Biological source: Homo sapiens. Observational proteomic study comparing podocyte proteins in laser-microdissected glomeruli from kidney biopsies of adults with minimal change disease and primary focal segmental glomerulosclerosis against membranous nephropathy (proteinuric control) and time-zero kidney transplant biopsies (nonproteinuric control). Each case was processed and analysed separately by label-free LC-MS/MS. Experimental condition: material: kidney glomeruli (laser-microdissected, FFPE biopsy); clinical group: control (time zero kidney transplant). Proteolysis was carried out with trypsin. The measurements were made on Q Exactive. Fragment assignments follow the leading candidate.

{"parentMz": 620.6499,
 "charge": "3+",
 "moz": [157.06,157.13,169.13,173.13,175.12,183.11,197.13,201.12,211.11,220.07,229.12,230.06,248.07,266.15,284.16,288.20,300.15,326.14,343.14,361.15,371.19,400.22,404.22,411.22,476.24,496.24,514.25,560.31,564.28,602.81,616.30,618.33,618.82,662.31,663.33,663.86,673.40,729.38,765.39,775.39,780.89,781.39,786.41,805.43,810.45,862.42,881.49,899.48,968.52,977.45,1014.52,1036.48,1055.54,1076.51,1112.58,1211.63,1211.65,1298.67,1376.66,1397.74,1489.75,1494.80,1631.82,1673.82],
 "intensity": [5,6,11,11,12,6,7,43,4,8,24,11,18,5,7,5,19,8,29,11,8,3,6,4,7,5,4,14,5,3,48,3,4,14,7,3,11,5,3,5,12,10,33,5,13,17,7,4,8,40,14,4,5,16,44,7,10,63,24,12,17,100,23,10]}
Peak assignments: y1 175.12; a2 201.12; b2-H2O 211.11; b2 229.12; b3 300.15; b4 371.19; internal-GDKV 400.22; y4 476.24; y11(2+) 602.81; y6 662.31; y7 775.39; y15(2+) 780.89; y8 862.42; y9 977.45; y10 1076.51; y13 1376.66; y14 1489.75; y16 1631.82
Best candidate: DLAALGDKVN[Deamidated]SLGETAER
Confidence in the match: almost certain, 99%
Runners-up: none found
Modifications: deamidation on N10
Elemental formula: C77H130N22O31
Monoisotopic mass: 1858.9272 Da
Share of listed intensity explained: 32%
Bond coverage: 12 of 17
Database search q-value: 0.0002
Source protein: Spectrin alpha chain, non-erythrocytic 1 (SPTAN1, Q13813)
Species: Homo sapiens